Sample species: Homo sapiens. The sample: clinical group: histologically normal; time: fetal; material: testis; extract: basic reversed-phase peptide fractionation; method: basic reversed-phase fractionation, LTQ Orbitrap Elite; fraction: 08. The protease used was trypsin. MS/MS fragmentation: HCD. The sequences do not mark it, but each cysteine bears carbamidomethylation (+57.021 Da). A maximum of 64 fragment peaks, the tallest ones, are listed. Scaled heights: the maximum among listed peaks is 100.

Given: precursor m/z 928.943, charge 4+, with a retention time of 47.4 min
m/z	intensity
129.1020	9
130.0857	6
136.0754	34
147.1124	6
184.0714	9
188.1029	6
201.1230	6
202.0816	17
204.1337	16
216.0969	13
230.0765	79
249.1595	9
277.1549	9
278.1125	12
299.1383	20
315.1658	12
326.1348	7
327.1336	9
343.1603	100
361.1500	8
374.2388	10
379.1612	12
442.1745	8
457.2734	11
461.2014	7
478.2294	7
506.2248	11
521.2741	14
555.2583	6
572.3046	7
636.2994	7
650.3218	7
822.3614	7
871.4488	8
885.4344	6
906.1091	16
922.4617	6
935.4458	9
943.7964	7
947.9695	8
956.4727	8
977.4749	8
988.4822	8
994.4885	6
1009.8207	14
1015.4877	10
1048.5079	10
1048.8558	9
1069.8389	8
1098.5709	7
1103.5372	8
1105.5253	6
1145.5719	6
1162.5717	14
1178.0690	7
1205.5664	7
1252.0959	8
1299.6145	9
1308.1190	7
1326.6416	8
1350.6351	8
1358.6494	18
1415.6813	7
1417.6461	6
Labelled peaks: 147.1124 = y1; 204.1337 = y2; 374.2388 = y4; 521.2741 = y5; 636.2994 = y6; 822.3614 = y8; 935.4458 = y9; 1162.5717 = y12; 650.3218 = y13^2+; 947.9695 = y18^2+; 1308.1190 = y24^2+; 1358.6494 = y25^2+; 906.1091 = y25^3+; 943.7964 = y26^3+; 977.4749 = y27^3+; 1015.4877 = y28^3+; 1069.8389 = y29^3+; 230.0765 = b2; 343.1603 = b3; 506.2248 = b4; 129.1020 = y1-H2O; 130.0857 = y1-NH3; 457.2734 = y5-CH4SO; 572.3046 = y6-CH4SO; 871.4488 = y9-CH4SO; 1098.5709 = y12-CH4SO; 1326.6416 = y25-CH4SO^2+; 326.1348 = b3-NH3; 202.0816 = a2; 315.1658 = a3; 478.2294 = a4; 188.1029 = int(NT-CO); 216.0969 = int(NT); 249.1595 = int(LY-CO); 277.1549 = int(LY); 278.1125 = int(YN); 299.1383 = int(YY-CO); 327.1336 = int(YY); 361.1500 = int(YNT-H2O); 379.1612 = int(YNT); 136.0754 = Imm-Y
Sequence: NDLYYNTITNFSEKDRPENVHGGILADDM[Oxidation]GLGK (firm, 99%)
Molecular formula: C160H246N44O56S; Calculated monoisotopic mass: 3711.7475 Da; Bonds covered: 18 of 32; Protein: Helicase-like transcription factor (HLTF, Q14527); Protein positions: 268-300; Taxon: Homo sapiens; Measured neutral mass: 3711.743 Da; Order not fixed by the main ion series: N1-D2, N10-D15, R16-V20, G22-I24, A26-D27, G30-L31